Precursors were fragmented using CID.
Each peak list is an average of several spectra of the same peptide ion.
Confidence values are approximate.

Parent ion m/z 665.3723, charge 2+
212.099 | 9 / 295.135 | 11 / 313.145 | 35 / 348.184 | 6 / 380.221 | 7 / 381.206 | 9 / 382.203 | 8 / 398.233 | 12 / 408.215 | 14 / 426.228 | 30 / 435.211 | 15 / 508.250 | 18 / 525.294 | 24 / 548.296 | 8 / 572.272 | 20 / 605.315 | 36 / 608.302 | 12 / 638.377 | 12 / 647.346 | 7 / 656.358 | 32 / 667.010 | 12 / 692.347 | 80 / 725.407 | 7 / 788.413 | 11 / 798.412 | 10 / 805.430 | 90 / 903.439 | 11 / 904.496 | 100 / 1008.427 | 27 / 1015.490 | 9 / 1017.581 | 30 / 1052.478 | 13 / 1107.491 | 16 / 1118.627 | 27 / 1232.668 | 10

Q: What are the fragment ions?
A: y4 = 348.18, y5 = 435.21, y6 = 548.30, y7 = 605.32, y8 = 692.35, y9 = 805.43, y10 = 904.50, y11 = 1017.58, y12 = 1118.63, y13 = 1232.67, b2 = 212.10, b3 = 313.15, b4 = 426.23, b5 = 525.29, b6 = 638.38, b7 = 725.41, b3-H2O = 295.14, b4-H2O = 408.22, a4 = 398.23, prec-H2O++ = 656.36

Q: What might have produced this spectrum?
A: PNTIVLSGLSGSGK (very high)

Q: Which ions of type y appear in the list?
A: y4, y5, y6, y7, y8, y9, y10, y11, y12 and y13.

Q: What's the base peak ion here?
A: m/z 904.496 corresponds to y10, i.e. the last 10 residues (VLSGLSGSGK), charge 1+.